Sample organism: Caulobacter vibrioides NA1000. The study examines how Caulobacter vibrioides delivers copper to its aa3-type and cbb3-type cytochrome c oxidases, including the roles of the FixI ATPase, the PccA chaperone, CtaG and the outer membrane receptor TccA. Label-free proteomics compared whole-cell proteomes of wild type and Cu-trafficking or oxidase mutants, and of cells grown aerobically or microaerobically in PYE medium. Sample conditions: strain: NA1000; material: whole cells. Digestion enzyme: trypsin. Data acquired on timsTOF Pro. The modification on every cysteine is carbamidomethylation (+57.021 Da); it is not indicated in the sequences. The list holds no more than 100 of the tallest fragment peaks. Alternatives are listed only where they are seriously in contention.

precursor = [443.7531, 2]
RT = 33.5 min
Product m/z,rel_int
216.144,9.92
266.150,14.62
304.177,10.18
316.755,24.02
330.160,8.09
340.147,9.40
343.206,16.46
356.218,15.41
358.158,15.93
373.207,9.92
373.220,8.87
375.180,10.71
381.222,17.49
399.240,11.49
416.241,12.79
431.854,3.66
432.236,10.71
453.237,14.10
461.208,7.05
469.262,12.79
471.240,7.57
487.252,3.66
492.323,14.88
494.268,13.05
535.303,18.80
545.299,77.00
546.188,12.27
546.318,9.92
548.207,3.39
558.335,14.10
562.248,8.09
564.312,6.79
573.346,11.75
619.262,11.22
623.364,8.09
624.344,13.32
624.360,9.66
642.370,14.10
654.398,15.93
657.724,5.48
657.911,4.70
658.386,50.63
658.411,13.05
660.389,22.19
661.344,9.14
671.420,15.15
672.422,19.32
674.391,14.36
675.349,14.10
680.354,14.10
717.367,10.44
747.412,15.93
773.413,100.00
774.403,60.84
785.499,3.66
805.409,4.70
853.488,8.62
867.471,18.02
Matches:
* LDELQIR: probable
Modified residues: none
Monoisotopic mass: 885.4920 Da
Mass error: -0.4 ppm
Cleavages seen: 4 of 6
Protein match: Uncharacterized protein (CA606_09180, A0A290MKB6)
Organism: Caulobacter vibrioides
Residues the ladder does not order: Q5-R7
Identified fragments:
330.160: a3
340.147: b3-H2O
358.158: b3
399.240: y3-NH3
453.237: b4-H2O
471.240: b4
658.386: y5
773.413: y6